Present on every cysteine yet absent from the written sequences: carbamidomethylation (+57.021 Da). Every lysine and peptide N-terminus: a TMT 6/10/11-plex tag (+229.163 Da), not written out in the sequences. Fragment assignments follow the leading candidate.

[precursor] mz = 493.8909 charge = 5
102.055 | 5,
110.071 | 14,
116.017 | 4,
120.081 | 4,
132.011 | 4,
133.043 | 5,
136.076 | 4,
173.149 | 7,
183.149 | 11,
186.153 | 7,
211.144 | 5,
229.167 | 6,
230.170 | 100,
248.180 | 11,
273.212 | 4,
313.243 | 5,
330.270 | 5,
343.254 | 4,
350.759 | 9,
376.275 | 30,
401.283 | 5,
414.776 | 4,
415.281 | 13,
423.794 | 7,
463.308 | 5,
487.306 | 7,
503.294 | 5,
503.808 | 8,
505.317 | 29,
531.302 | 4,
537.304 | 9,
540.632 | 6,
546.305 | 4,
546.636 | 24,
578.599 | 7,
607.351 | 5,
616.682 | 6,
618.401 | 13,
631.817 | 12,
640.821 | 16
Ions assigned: no assignments
Peptide call: no reliable match

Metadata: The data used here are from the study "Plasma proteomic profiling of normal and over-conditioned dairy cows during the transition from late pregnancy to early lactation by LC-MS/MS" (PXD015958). In terms of species, the sample is from Bos taurus. The sample: strain: Holstein; material: blood plasma. Proteins were subjected to digestion with trypsin. The data come from Q Exactive Plus.